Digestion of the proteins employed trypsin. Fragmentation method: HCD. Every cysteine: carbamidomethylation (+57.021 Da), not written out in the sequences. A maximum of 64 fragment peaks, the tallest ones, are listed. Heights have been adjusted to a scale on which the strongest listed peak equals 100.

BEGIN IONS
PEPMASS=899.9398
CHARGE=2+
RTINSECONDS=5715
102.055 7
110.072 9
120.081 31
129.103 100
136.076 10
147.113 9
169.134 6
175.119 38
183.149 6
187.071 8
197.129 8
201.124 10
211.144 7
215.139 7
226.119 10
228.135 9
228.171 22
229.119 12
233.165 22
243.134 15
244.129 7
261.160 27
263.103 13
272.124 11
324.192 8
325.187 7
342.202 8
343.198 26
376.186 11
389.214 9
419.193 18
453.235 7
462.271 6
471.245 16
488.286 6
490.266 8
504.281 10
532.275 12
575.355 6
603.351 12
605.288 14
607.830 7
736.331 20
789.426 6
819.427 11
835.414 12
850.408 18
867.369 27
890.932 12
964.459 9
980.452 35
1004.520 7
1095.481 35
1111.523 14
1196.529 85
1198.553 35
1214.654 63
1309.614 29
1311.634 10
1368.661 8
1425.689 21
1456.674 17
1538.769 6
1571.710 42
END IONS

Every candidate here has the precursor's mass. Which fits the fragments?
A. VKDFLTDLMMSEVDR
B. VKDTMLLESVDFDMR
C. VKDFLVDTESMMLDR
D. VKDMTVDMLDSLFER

Choose A, VKDFLTDLMMSEVDR.

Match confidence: 99%
Fragment ions:
immonium E 102.06
immonium F 120.08
y1 175.12
int. LT-H2O 197.13
int. DL-CO 201.12
b2-NH3 211.14
int. LT 215.14
b2 228.17
int. DL 229.12
int. FL-CO 233.17
int. KD 244.13
int. FL 261.16
int. DF 263.10
b3-H2O 325.19
b3 343.20
int. DFL 376.19
y3 389.21
a4 462.27
b4 490.27
int. KDFL 504.28
b9++ 532.28
a5 575.36
b5 603.35
y5 605.29
y6 736.33
b7 819.43
y14++ 850.41
y7 867.37
prec-H2O++ 890.93
y8 980.45
y9 1095.48
y10 1196.53
y11 1309.61
y12 1456.67
y13 1571.71